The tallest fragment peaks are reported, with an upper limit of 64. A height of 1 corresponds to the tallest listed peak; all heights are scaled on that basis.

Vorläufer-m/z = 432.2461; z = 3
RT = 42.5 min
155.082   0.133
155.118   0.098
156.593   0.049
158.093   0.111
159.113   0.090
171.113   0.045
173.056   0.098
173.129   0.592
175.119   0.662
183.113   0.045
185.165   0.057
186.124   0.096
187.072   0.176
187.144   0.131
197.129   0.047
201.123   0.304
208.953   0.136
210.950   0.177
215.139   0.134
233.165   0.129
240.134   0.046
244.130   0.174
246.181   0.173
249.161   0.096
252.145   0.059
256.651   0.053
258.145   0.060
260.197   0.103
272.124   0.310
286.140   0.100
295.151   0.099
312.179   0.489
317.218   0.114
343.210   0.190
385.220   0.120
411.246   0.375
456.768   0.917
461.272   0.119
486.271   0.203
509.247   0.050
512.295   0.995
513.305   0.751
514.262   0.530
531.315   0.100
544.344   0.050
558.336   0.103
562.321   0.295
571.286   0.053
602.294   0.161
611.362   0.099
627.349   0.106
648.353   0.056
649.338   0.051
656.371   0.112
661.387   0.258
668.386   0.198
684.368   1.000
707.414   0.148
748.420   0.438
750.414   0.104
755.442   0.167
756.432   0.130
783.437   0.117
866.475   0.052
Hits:
  IRDELGVTVHR: 99%
Elemental formula: C55H95N19O17; Precursor error: +0.9 ppm; Matched intensity: 43%; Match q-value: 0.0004; Order not shown by the fragments: I1-D3
Peak identities:
155.082   0.133 <n/a>
155.118   0.098 <n/a>
156.593   0.049 <y2²⁺>
158.093   0.111 <y1-NH3>
159.113   0.090 <n/a>
171.113   0.045 <n/a>
173.056   0.098 <n/a>
173.129   0.592 <n/a>
175.119   0.662 <y1>
183.113   0.045 <n/a>
185.165   0.057 <n/a>
186.124   0.096 <n/a>
187.072   0.176 <n/a>
187.144   0.131 <n/a>
197.129   0.047 <n/a>
201.123   0.304 <n/a>
208.953   0.136 <n/a>
210.950   0.177 <n/a>
215.139   0.134 <n/a>
233.165   0.129 <n/a>
240.134   0.046 <int(GVT-H2O)>
244.130   0.174 <n/a>
246.181   0.173 <n/a>
249.161   0.096 <n/a>
252.145   0.059 <n/a>
256.651   0.053 <y4²⁺>
258.145   0.060 <int(GVT)>
260.197   0.103 <n/a>
272.124   0.310 <n/a>
286.140   0.100 <n/a>
295.151   0.099 <y2-NH3>
312.179   0.489 <y2>
317.218   0.114 <n/a>
343.210   0.190 <n/a>
385.220   0.120 <b3>
411.246   0.375 <y3>
456.768   0.917 <n/a>
461.272   0.119 <n/a>
486.271   0.203 <a4>
509.247   0.050 <n/a>
512.295   0.995 <y4>
513.305   0.751 <n/a>
514.262   0.530 <b4>
531.315   0.100 <n/a>
544.344   0.050 <n/a>
558.336   0.103 <n/a>
562.321   0.295 <n/a>
571.286   0.053 <n/a>
602.294   0.161 <n/a>
611.362   0.099 <y5>
627.349   0.106 <b5>
648.353   0.056 <n/a>
649.338   0.051 <n/a>
656.371   0.112 <a6>
661.387   0.258 <n/a>
668.386   0.198 <y6>
684.368   1.000 <b6>
707.414   0.148 <n/a>
748.420   0.438 <n/a>
750.414   0.104 <n/a>
755.442   0.167 <a7>
756.432   0.130 <n/a>
783.437   0.117 <b7>
866.475   0.052 <b8-H2O>

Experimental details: The digestion used trypsin. Instrument = Q Exactive.